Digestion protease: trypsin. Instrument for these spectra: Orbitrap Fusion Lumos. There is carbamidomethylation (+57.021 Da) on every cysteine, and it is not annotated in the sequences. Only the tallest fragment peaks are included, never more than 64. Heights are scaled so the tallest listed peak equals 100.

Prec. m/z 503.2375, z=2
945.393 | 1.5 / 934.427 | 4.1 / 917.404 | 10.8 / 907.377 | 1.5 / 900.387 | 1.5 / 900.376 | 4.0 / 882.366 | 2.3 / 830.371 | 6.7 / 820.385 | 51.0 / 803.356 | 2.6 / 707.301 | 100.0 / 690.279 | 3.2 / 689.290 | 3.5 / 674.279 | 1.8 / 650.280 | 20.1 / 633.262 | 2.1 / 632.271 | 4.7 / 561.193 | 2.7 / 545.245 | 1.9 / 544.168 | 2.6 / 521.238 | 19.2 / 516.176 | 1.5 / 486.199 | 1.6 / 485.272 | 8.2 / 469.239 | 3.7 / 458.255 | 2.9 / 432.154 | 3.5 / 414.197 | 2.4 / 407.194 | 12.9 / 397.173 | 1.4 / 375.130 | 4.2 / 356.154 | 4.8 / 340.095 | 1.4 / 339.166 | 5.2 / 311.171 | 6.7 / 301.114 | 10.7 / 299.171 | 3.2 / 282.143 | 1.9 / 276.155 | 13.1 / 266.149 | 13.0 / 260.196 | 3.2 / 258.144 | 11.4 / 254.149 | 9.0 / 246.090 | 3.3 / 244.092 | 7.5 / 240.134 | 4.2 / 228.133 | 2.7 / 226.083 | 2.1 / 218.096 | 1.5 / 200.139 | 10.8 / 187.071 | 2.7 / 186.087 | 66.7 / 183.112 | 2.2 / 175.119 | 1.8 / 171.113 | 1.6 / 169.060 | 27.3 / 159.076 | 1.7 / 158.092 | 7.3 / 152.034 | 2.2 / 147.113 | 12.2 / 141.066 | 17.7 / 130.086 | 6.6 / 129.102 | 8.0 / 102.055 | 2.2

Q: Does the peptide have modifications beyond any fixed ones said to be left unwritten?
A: Modifications to report: none.

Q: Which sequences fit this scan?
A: ANLGENMEK
Confidence in the match: confident

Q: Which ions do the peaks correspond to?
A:
imm(E) 102.055
y1-H2O 129.102
y1-NH3 130.086
y1 147.113
a2 158.092
int GE-CO 159.076
b2-NH3 169.060
int LG 171.113
b2 186.087
int GE 187.071
int NL-CO 200.139
int NM-CO 218.096
int EN-H2O 226.083
int NL 228.133
int EN 244.092
int NM 246.090
y2-H2O 258.144
y2 276.155
b3-NH3 282.143
b3 299.171
int GEN 301.114
b4-NH3 339.166
int ENM 375.130
y3 407.194
int NLGE 414.197
int GENM 432.154
y4 521.238
y5-H2O 632.271
y5 650.280
y6-H2O 689.290
y6-NH3 690.279
y6 707.301
y7-NH3 803.356
y7 820.385
y8-NH3 917.404
y8 934.427

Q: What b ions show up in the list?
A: b2 and b3.

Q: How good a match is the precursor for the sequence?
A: The calculated value is m/z 503.2371, and the resulting error is +0.7 ppm.